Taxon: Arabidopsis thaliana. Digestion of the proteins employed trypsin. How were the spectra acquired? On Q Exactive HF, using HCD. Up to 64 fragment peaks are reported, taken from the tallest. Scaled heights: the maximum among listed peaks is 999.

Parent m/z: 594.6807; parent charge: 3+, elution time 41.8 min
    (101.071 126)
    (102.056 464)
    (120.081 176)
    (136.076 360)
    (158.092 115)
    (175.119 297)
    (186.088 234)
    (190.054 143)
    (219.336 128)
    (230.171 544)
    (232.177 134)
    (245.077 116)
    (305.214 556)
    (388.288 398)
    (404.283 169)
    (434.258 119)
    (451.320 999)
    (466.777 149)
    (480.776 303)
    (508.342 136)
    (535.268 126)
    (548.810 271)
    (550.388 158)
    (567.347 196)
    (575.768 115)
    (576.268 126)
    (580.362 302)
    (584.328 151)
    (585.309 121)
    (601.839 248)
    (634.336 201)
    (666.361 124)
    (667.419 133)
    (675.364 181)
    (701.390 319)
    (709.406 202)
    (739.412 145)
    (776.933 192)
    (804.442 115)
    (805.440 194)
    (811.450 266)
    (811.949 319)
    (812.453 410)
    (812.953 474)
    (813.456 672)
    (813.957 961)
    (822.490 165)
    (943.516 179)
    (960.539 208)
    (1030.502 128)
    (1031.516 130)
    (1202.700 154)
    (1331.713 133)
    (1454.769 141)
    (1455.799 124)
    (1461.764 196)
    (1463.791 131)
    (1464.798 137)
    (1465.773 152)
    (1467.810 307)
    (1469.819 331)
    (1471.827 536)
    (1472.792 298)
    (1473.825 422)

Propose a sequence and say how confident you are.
{"[TMTpro]-QREIELEEK[TMTpro]": "98%"}

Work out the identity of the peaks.
451.320 y1, 580.362 y2, 709.406 y3, 822.490 y4, 960.539 b5, 480.776 b5^2, 601.839 b7^2, 1331.713 b8, 666.361 b8^2, 701.390 b3-NH3, 943.516 b5-NH3, 101.071 Imm-Q, 102.056 Imm-E, 305.214 cleaved tag

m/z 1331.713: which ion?
At m/z 1331.713: b8, corresponding to the first 8 residues (QREIELEE), charge 1+.

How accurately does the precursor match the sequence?
Theory gives m/z 594.6799; the error is then +1.3 ppm.

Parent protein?
Eukaryotic translation initiation factor 3 subunit A (TIF3A1, Q9LD55), residues 842 to 850 (not unique: other genes encoding it, 3).